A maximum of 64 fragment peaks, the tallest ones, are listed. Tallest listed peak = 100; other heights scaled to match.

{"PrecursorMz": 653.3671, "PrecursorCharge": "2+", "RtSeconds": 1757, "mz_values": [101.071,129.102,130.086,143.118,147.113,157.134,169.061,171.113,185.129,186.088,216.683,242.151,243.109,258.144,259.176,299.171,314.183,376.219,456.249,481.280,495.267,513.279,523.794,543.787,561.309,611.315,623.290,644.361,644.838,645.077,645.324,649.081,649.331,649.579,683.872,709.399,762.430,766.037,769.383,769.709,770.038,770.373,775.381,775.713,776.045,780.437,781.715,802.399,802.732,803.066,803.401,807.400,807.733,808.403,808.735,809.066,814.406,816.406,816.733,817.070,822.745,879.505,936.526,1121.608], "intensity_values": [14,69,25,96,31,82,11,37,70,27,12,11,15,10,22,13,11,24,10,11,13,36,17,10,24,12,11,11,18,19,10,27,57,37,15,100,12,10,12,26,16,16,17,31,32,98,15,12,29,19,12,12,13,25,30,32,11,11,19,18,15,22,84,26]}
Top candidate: ALGQGVAPVHTQK (99%)
PTMs: none
Formula: C57H96N18O17
Mass error: -0.3 ppm
Matched intensity: 57%
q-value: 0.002
Species: Mus musculus
Precursor neutral mass: 1304.720 Da
Peptide ends: one end was not made by the enzyme
Stretches of unproven order: A1-L2, P8-V9, T11-Q12
Fragment assignments: 147.11: y1, 376.22: y3, 513.28: y4, 709.40: y6, 780.44: y7, 879.51: y8, 936.53: y9, 1121.61: y11, 561.31: y11^2, 185.13: b2, 242.15: b3, 129.10: y1-H2O, 130.09: y1-NH3, 258.14: y2-NH3, 495.27: y4-H2O, 762.43: y7-H2O, 523.79: y10-H2O^2, 157.13: a2, 644.36: parent-H2O^2, 143.12: int. LG-CO, 171.11: int. LG, 186.09: int. GQ, 243.11: int. GQG, 299.17: int. LGQ, 101.07: immonium Q

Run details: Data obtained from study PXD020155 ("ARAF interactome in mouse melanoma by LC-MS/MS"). This sample is of Mus musculus origin. Sample conditions: strain: NRAS-mutated mouse melanoma cells; material: cultured melanoma cells; medium: HAM F-12 with 10% fetal bovine serum; extract: anti-ARAF immunoprecipitation, on-bead tryptic digest. The digesting enzyme was trypsin. Measured on Q Exactive HF-X (HCD).